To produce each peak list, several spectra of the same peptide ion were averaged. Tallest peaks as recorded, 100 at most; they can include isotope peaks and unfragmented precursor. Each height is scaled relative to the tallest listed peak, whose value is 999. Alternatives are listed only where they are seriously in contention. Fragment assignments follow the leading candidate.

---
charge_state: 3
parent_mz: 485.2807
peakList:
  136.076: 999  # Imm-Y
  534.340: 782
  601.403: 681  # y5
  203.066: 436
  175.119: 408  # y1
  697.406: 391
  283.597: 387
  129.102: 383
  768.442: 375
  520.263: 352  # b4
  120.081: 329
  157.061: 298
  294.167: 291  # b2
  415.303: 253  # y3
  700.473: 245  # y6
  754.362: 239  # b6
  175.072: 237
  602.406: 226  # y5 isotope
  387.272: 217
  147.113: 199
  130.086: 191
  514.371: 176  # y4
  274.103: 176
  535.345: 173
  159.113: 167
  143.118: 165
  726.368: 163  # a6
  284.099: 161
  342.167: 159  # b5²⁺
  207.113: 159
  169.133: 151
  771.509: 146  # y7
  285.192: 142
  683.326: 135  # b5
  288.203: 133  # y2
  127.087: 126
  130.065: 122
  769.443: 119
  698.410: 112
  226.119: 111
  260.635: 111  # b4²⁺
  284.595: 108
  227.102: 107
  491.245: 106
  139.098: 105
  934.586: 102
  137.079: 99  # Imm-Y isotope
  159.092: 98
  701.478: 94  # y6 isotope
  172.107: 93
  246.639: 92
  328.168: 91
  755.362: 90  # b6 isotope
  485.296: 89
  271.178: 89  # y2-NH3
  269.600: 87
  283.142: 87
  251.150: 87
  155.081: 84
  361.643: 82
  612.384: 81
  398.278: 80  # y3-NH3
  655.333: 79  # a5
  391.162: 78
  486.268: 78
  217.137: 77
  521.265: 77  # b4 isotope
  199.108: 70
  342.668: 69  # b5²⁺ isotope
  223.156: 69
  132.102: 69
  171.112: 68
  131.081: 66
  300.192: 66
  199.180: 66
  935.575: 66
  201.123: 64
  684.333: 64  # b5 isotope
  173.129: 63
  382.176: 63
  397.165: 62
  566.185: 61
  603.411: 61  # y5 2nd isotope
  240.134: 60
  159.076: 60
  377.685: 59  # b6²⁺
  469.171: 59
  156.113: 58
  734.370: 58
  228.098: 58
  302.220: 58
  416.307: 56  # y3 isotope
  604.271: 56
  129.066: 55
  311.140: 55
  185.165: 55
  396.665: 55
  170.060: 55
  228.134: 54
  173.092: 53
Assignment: RHPEYAVSVL[Methyl]LR, 99%
Elemental formula: C66H108N20O17
Explained intensity: 37%

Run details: Sample from Escherichia coli. These are HCD spectra.